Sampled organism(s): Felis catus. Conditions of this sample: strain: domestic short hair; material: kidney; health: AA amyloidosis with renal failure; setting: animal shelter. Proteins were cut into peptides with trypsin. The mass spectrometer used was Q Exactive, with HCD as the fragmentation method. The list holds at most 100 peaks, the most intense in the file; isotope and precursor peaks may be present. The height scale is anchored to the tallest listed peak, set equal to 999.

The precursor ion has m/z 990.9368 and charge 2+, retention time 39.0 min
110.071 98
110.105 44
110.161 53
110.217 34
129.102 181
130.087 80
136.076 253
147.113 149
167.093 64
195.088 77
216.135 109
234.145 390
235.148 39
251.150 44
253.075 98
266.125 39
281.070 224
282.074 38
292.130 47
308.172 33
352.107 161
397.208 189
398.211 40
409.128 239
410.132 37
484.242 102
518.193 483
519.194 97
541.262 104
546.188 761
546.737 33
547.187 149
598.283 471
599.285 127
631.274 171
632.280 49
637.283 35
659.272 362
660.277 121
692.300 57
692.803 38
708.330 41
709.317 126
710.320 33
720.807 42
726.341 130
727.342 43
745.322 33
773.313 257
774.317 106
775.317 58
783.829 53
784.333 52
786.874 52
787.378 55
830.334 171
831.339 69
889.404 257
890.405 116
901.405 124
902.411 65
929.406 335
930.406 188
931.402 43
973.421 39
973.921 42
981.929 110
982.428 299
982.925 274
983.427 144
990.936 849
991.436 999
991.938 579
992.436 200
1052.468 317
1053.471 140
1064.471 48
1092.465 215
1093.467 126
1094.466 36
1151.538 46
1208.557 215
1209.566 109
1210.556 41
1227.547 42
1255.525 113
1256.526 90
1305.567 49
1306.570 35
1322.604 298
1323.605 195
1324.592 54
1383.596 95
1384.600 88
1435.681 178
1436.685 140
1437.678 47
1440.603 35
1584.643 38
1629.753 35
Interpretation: C(+39.99)HAGHLNGVYYQGGSYSK
Confidence: 0.75
Precursor neutral mass: 1979.859 Da
Fragment ions: 147.113: y_1, 234.145: y_2, 397.208: y_3, 484.242: y_4, 541.262: y_5, 598.283: y_6, 726.341: y_7, 889.404: y_8, 1052.468: y_9, 1151.538: y_10, 1208.557: y_11, 1322.604: y_12, 1435.681: y_13, 786.874: y_14^2, 1629.753: y_15, 281.070: b_2, 352.107: b_3, 409.128: b_4, 546.188: b_5, 659.272: b_6, 773.313: b_7, 830.334: b_8, 929.406: b_9, 1092.465: b_10, 546.737: b_10^2, 1255.525: b_11, 1383.596: b_12, 692.300: b_12^2, 1440.603: b_13, 720.807: b_13^2, 129.102: y_1-H2O, 130.087: y_1-NH3, 216.135: y_2-H2O, 708.330: y_7-H2O, 709.317: y_7-NH3, 1305.567: y_12-NH3, 783.829: b_15-H2O^2, 253.075: a_2, 518.193: a_5, 631.274: a_6, 745.322: a_7, 901.405: a_9, 1064.471: a_10, 981.929: parent-H2O^2, 982.428: parent-NH3^2, 990.936: parent^2, 167.093: GH-CO internal, 195.088: GH internal, 251.150: HL internal, 266.125: HAG internal, 292.130: YQ internal, 308.172: GHL internal, 110.071: H immonium, 136.076: Y immonium, 235.148: y_2 isotope, 282.074: b_2 isotope, 398.211: y_3 isotope, 410.132: b_4 isotope, 519.194: a_5 isotope, 547.187: b_5 isotope, 599.285: y_6 isotope, 632.280: a_6 isotope, 660.277: b_6 isotope, 692.803: b_12^2 isotope, 710.320: y_7-NH3 isotope, 727.342: y_7 isotope, 774.317: b_7 isotope, 775.317: b_7 2nd isotope, 784.333: b_15-H2O^2 isotope, 787.378: y_14^2 isotope, 831.339: b_8 isotope, 890.405: y_8 isotope, 902.411: a_9 isotope, 930.406: b_9 isotope, 931.402: b_9 2nd isotope, 982.925: parent-NH3^2 isotope, 983.427: parent-NH3^2 2nd isotope, 991.436: parent^2 isotope, 991.938: parent^2 2nd isotope, 992.436: parent^2 3rd isotope, 1053.471: y_9 isotope, 1093.467: b_10 isotope, 1094.466: b_10 2nd isotope, 1209.566: y_11 isotope, 1256.526: b_11 isotope, 1306.570: y_12-NH3 isotope, 1323.605: y_12 isotope, 1384.600: b_12 isotope, 1436.685: y_13 isotope, 1437.678: y_13 2nd isotope